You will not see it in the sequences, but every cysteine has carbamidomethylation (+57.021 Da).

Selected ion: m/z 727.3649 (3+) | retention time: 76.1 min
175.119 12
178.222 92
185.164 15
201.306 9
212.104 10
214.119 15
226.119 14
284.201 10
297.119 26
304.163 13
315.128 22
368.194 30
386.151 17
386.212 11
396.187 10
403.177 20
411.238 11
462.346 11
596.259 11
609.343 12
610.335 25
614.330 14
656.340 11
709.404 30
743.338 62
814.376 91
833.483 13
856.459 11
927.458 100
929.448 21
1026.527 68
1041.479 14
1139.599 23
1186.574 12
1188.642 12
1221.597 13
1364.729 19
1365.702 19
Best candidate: EANVK(+114.04)CPQIVIAFYEER
Match probability: 0.99
Modified residues: a diglycine remnant of ubiquitin on K5
Theoretical neutral mass: 2179.0732 Da
Error: -0.1 ppm
Intensity explained: 59%
Protein: Chromobox protein homolog 5 (CBX5, P45973)
Taxon: Homo sapiens
Measured neutral mass: 2179.073 Da
Order not shown by the fragments: E1-N3, V4-K5, P7-Q8, Y14-E15
Peaks accounted for: y1 (175.12) | int NV (214.12) | int PQ (226.12) | b3-H2O (297.12) | y2 (304.16) | b3 (315.13) | int CPQ (386.15) | b4-H2O (396.19) | int K(+114.04)C (403.18) | y4 (596.26) | b5 (656.34) | y5 (743.34) | y6 (814.38) | y7 (927.46) | y8 (1026.53) | b8 (1041.48) | y9 (1139.60) | y11 (1364.73)

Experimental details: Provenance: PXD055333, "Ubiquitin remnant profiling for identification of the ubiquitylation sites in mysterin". The sample was sourced from Homo sapiens. Sample details: strain: HEK293T; material: cells; genotype: mysterin RING finger and ATPase mutant (H4014N/K2426A/K2775A) overexpression; extract: K-ε-GG ubiquitin remnant peptide enrichment. The protease here was trypsin. Fragmentation: HCD; instrument: Orbitrap Fusion Lumos.